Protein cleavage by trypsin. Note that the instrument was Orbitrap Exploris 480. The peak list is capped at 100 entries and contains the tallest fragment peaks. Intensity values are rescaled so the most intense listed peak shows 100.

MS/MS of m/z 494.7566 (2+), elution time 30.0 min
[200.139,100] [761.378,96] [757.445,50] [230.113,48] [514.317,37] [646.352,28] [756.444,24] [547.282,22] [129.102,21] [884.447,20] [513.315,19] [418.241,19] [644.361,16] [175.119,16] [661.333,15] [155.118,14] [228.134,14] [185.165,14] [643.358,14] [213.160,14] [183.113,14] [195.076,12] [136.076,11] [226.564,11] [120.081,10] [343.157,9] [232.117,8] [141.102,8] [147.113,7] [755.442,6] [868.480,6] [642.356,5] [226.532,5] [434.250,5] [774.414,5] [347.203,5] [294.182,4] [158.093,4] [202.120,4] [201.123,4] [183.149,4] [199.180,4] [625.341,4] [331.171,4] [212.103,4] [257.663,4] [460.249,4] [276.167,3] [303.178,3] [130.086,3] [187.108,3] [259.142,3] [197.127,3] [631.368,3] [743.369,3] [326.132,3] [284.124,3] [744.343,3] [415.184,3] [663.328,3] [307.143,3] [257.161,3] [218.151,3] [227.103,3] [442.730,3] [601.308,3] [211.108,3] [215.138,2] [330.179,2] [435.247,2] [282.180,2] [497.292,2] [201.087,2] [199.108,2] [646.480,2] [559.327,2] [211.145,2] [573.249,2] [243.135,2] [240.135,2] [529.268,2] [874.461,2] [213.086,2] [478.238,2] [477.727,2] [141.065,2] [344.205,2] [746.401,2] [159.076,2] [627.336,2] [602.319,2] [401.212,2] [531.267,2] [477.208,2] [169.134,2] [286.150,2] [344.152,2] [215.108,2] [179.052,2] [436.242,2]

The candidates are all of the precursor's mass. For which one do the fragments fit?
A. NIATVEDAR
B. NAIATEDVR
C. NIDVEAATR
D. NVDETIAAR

Select C (NIDVEAATR).

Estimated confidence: 0.99
Fragment ions: 200.139 [a2+] | 761.378 [y7+] | 646.352 [y6+] | 547.282 [y5+] | 418.241 [y4+] | 175.119 [y1+] | 228.134 [b2+] | 343.157 [b3+] | 347.203 [y3+] | 158.093 [y1-NH3+] | 276.167 [y2+] | 259.142 [y2-NH3+] | 743.369 [y7-H2O+] | 326.132 [b3-NH3+] | 415.184 [int DVEA] | 211.108 [b2-NH3+] | 330.179 [y3-NH3+] | 529.268 [y5-H2O+] | 874.461 [y8+] | 401.212 [y4-NH3+]